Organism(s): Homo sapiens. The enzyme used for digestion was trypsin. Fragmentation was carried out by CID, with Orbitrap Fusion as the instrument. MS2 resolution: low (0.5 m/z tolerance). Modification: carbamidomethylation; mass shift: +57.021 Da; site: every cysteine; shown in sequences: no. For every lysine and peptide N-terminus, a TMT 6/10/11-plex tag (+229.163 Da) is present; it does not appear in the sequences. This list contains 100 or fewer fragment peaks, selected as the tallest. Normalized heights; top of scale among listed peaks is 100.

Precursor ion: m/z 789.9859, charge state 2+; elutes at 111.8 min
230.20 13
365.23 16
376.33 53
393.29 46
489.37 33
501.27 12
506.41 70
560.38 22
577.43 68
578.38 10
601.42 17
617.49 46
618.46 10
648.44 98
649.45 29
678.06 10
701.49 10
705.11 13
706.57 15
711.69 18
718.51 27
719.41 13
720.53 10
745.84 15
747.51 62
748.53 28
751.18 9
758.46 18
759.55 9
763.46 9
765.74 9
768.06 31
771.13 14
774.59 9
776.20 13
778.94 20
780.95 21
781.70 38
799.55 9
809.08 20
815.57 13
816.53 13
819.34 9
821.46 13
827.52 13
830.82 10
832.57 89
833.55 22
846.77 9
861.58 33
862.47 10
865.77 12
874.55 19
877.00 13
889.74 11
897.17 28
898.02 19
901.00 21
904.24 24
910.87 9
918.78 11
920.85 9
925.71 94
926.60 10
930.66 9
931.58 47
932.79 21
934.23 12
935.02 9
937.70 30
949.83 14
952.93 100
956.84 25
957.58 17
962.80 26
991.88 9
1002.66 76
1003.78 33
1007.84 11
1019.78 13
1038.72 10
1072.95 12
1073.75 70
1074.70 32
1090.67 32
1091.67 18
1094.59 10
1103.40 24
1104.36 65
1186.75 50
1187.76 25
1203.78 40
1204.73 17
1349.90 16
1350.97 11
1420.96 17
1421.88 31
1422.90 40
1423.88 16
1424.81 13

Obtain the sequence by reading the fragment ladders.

The precursor has m/z 789.9859 and charge 2+, which gives a neutral mass of 1577.957 Da.

Series: y; read from: C-terminus; start: water plus a proton (19.018):
y1 376.33: +357.31 = K(+229.16)
y2 489.37: +113.04 = L/I
y3 560.38: +71.01 = A
y4 617.49: +57.11 = G
y5 718.51: +101.02 = T
y6 832.57: +114.06 = N
y7 931.58: +99.01 = V
y8 1002.66: +71.08 = A
y9 1073.75: +71.09 = A
y10 1186.75: +113.00 = L/I
From the last y ion to the whole peptide (MH+): 392.21 = Y with the terminal +229.16

b series (read from the N-terminus; start 1.007, a proton):
b1 393.29: +392.28 = Y with the terminal +229.16
b2 506.41: +113.12 = L/I
b3 577.43: +71.02 = A
b4 648.44: +71.01 = A
b5 747.51: +99.07 = V
b6 861.58: +114.07 = N
b 1090.67: +229.09 = maybe D + N, or Q + T; order not shown
b 1203.78: +113.11 = L/I
Whole peptide (MH+, less water) minus the last b ion: 357.17 = K(+229.16)

YLAAVNTGAIK, calculated mass 1577.955 Da, is the peptide that was matched. The mass differences alone cannot distinguish L from I.

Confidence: confident, 99%
Peaks accounted for: {"a1": 365.23, "y1": 376.33, "b1": 393.29, "y2": 489.37, "b2": 506.41, "y3": 560.38, "b3": 577.43, "b3 iso1": 578.38, "y4": 617.49, "y4 iso1": 618.46, "b4": 648.44, "b4 iso1": 649.45, "y5-NH3": 701.49, "y5": 718.51, "y5 iso1": 719.41, "b5": 747.51, "b5 iso1": 748.53, "precursor-H2O++": 780.95, "y6-NH3": 815.57, "y6": 832.57, "y6 iso1": 833.55, "b6": 861.58, "b6 iso1": 862.47, "y7": 931.58, "y8": 1002.66, "y8 iso1": 1003.78, "y9": 1073.75, "y9 iso1": 1074.70, "b9": 1090.67, "b9 iso1": 1091.67, "y10": 1186.75, "y10 iso1": 1187.76, "b10": 1203.78, "b10 iso1": 1204.73}